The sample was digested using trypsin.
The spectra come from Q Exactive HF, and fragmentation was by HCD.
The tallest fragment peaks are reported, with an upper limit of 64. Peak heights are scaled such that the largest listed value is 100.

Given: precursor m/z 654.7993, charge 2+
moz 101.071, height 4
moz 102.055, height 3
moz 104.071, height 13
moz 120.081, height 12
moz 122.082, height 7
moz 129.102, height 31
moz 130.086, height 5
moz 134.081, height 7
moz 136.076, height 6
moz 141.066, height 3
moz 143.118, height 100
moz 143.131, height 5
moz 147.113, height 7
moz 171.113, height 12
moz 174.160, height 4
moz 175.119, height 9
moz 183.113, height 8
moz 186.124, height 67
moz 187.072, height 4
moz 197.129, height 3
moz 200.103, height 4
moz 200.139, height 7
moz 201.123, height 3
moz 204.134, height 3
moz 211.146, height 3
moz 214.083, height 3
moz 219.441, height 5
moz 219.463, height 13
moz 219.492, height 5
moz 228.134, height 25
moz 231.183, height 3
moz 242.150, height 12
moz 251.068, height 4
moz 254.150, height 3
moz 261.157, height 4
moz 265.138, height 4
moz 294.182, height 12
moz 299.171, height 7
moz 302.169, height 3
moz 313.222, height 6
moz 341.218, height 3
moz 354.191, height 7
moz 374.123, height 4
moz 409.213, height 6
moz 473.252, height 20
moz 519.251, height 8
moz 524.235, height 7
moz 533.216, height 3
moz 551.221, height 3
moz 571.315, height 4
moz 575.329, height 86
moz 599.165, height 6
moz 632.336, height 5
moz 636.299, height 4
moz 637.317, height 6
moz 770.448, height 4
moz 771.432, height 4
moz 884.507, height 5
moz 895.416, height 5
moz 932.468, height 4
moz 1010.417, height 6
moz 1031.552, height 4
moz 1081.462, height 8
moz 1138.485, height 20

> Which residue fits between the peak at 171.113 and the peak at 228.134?
The step is 57.021; glycine (G) has residue mass 57.021 and matches it.

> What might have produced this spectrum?
[+57.0215]-IGADEEIDDFK - 0.85; or none of these - 0.15

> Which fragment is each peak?
143.12: a1
129.10: y1-H2O
228.13: b2
1138.49: y10
120.08: immonium F
294.18: y2
171.11: b1
1081.46: y9
147.11: y1
200.14: a2
299.17: b3
524.24: y4
1010.42: y8
409.21: y3
637.32: y5
895.42: y7
130.09: y1-NH3
102.06: immonium E

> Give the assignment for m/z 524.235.
m/z: 524.235 | Ion: y4 | Description: the last 4 residues (DDFK), charge 1+

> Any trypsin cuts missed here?
No site was missed.